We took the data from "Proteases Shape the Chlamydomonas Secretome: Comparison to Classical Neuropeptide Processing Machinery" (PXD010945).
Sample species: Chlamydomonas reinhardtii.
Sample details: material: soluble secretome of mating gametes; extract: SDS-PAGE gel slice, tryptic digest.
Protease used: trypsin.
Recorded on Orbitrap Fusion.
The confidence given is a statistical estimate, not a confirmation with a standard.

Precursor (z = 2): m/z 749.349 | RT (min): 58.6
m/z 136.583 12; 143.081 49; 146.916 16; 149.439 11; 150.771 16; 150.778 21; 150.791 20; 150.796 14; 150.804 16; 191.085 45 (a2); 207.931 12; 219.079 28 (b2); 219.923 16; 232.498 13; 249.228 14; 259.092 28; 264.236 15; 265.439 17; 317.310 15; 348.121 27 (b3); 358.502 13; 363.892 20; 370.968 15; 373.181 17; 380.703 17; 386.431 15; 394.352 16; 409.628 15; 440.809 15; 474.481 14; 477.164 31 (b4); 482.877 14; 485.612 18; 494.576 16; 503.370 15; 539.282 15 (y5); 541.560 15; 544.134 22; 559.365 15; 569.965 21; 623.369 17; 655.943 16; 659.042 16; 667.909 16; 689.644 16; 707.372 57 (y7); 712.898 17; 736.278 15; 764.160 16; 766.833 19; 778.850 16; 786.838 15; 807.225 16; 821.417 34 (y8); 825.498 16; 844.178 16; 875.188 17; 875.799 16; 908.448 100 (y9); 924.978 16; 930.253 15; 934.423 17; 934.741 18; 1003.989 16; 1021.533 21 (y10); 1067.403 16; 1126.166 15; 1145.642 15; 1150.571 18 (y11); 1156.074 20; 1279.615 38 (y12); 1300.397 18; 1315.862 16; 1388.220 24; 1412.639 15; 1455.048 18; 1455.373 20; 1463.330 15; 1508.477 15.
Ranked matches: {"SMEELSNPAYSAAK": "almost certain"}
Modifications: none; Chemical formula: C63H100N16O24S; Matched intensity: 26%; Protein: Uncharacterized protein (CHLRE_06g261800v5, A0A2K3DMS7); Taxon: Chlamydomonas reinhardtii; Neutral mass: 1496.683 Da; Order not fixed by the main ion series: S1-M2, P8-A9, Y10-K14